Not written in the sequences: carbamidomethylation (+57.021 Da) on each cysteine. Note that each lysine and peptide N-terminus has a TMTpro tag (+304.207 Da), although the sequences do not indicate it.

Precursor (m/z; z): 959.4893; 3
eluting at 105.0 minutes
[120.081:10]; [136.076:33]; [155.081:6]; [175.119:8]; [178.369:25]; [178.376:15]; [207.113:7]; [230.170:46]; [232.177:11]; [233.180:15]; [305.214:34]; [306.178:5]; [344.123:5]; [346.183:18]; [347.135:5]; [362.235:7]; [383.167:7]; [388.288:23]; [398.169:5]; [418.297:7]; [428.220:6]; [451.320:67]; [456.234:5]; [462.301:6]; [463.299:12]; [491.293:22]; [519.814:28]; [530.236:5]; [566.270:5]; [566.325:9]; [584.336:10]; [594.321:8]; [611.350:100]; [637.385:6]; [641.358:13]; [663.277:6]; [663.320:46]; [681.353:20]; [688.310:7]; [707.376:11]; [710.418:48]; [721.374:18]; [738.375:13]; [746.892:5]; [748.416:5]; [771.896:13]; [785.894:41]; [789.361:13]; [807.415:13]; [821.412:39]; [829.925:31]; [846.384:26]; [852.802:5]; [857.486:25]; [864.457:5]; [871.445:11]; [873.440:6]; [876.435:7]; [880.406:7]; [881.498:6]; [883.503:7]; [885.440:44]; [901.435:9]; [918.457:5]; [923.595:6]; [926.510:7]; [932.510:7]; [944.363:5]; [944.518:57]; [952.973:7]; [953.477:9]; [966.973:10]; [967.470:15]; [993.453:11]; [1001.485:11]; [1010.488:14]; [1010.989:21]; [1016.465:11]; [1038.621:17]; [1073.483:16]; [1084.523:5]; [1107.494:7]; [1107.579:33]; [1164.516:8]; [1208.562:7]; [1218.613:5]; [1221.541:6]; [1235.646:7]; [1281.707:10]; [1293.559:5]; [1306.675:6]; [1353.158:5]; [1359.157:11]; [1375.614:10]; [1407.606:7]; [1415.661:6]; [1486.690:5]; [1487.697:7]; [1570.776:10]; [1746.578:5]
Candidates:
  WKDENCEAQYSFVCK 99%
Calculated mass: 2875.4455 Da
Intensity explained: 55%
Bond coverage: 14 of 14
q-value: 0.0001
Organism: Mus musculus
What each peak is: 451.320 (y1+), 611.350 (y2+), 306.178 (y2++), 710.418 (y3+), 857.486 (y4+), 944.518 (y5+), 1107.579 (y6+), 1235.646 (y7+), 1306.675 (y8+), 491.293 (b1+), 923.595 (b2+), 462.301 (b2++), 1038.621 (b3+), 519.814 (b3++), 584.336 (b4++), 1281.707 (b5+), 641.358 (b5++), 721.374 (b6++), 1570.776 (b7+), 785.894 (b7++), 821.412 (b8++), 885.440 (b9++), 966.973 (b10++), 1010.488 (b11++), 594.321 (y2-NH3+), 926.510 (y5-H2O+), 1218.613 (y7-NH3+), 876.435 (b9-H2O++), 1001.485 (b11-H2O++), 463.299 (a1+), 953.477 (precursor-H2O+++), 398.169 (internal-YSF), 120.081 (F immonium), 136.076 (Y immonium), 305.214 (intact tag), 967.470 (b10++ isotope), 1010.989 (b11++ isotope)

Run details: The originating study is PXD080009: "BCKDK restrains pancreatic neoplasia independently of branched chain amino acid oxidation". The sample was taken from Mus musculus. Experimental condition: material: pancreas tissue; extract: phosphopeptide enrichment (Fe-NTA). Cleaved with trypsin. Instrument: Orbitrap Fusion Lumos; fragmentation: HCD.